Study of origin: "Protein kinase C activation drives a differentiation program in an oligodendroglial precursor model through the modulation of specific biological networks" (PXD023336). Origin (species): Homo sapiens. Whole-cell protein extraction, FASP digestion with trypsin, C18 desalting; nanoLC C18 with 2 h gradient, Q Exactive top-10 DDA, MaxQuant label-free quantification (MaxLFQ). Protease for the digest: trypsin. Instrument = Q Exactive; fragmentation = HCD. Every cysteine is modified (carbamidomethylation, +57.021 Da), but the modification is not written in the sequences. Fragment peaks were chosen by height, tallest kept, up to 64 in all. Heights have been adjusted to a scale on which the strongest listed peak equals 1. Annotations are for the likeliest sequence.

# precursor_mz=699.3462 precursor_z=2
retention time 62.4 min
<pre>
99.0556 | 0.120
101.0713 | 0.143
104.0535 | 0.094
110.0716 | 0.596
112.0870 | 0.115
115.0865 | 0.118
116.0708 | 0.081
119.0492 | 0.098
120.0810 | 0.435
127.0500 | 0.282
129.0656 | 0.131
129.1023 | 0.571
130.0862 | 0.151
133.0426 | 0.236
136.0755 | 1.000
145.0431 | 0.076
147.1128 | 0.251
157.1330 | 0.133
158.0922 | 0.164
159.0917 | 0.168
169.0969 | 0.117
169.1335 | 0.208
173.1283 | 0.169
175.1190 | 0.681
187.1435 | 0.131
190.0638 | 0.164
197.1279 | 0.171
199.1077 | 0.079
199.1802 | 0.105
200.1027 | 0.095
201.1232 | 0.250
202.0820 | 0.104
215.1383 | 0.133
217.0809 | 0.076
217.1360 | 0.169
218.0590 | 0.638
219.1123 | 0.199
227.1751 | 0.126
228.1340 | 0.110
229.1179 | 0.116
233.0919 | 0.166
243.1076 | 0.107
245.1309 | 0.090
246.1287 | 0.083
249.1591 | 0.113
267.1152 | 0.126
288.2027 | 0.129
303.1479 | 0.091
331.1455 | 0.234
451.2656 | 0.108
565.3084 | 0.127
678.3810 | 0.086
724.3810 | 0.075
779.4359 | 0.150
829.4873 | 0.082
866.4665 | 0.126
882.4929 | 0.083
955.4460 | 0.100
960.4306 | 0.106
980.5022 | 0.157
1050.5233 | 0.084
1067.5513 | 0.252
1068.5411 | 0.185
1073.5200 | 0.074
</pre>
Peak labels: 175.1190 [y_1], 288.2027 [y_2], 451.2656 [y_3], 565.3084 [y_4], 678.3810 [y_5], 779.4359 [y_6], 866.4665 [y_7], 980.5022 [y_8], 1067.5513 [y_9], 218.0590 [b_2], 331.1455 [b_3], 158.0922 [y_1-NH3], 1050.5233 [y_9-NH3], 133.0426 [a_1], 190.0638 [a_2], 303.1479 [a_3], 112.0870 [immonium R-NH3], 136.0755 [immonium Y]
Proposed sequence: CGLSNSTLNYLR, probability 99%
Mods: only the fixed ones
Elemental formula: C58H96N18O20S
Theoretical neutral mass: 1396.6769 Da
Matched intensity: 39%
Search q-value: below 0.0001
Protein's organism: Homo sapiens
Residues whose order the peaks leave open: C1-G2